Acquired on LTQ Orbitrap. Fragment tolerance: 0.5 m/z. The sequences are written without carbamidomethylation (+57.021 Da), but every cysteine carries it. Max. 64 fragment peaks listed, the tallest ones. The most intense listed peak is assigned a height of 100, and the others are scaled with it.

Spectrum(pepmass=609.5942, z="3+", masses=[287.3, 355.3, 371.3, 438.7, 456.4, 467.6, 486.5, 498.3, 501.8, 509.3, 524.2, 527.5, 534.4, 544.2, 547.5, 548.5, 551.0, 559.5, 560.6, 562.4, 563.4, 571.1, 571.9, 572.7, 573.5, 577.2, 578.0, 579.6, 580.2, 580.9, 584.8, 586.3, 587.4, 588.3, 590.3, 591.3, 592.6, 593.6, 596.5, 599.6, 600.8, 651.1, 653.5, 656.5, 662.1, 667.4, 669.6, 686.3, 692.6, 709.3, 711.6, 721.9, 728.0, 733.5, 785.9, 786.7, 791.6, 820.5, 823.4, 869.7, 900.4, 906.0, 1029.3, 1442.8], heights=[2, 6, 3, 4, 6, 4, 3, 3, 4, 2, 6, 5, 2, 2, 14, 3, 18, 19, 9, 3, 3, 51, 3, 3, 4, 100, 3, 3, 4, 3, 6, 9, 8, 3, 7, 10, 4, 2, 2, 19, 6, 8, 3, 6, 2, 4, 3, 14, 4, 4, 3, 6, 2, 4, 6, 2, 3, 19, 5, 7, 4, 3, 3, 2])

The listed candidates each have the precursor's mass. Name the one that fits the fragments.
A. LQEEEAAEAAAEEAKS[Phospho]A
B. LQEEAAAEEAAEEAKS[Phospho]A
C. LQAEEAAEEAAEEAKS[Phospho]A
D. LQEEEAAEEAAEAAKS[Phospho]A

Option D, LQEEEAAEEAAEAAKS[Phospho]A. Count the b and y ions that match: 8 for A, 8 for B, 7 for C and 10 for D.

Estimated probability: 99%
Peaks accounted for: 456.4 [y4+] | 527.5 [y5+] | 656.5 [y6+] | 599.6 [y12++] | 371.3 [b3+] | 586.3 [b11++] | 651.1 [b12++] | 686.3 [b13++] | 1442.8 [b14+] | 869.7 [b16++] | 287.3 [y3-H3PO4+] | 509.3 [y5-H2O+] | 820.5 [b16-H3PO4++] | 551.0 [b10++ or y12-H3PO4++] | 577.2 [p-H3PO4+++]